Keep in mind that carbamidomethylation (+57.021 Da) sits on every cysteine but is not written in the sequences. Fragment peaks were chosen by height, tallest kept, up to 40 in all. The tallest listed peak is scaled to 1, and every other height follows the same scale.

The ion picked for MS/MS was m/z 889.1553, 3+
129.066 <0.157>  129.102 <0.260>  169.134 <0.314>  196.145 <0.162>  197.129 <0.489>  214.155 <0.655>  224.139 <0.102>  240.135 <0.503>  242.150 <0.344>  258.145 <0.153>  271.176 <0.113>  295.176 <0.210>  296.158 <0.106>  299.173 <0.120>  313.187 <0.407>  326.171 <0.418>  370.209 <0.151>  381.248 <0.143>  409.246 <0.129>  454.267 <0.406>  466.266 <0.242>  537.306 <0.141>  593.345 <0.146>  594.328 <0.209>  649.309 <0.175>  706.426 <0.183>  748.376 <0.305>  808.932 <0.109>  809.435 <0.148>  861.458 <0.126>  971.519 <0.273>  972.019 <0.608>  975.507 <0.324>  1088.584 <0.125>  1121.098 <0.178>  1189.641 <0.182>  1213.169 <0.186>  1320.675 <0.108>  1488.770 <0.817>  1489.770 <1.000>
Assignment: QIALGAGIPVEKPAMTINIVCGSGLR (0.90)
Order taken from the database: Q1-I2, L4-I8, P9-E11, P13-A14, C21-R26
Fragment annotation: 129.066 GA internal, 169.134 PV-CO internal, 197.129 PV internal, 214.155 a2+, 224.139 b2-H2O+, 240.135 EK-H2O internal, 242.150 b2+, 258.145 EK internal, 271.176 y2-NH3+, 295.176 b3-H2O+, 296.158 b3-NH3+, 299.173 LGAG internal, 313.187 b3+, 326.171 PVE internal, 409.246 b4-NH3+, 454.267 PVEK internal, 466.266 b5-NH3+, 537.306 b6-NH3+, 593.345 b7-H2O+, 594.328 b7-NH3+, 649.309 y6+, 706.426 b8-H2O+, 748.376 y7+, 808.932 y15++, 809.435 y15++ isotope, 861.458 y8+, 971.519 y18++, 972.019 y18++ isotope, 975.507 y9+, 1088.584 y10+, 1189.641 y11+, 1320.675 y12+, 1488.770 y14+, 1489.770 y14+ isotope

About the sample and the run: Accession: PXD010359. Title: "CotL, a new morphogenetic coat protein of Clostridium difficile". Sample origin: Clostridioides difficile 630. The sample: strain: 630; material: spores; extract: total spore proteins, urea 8 M. The digesting enzyme was trypsin. Fragmentation was carried out by HCD, with Q Exactive HF as the instrument.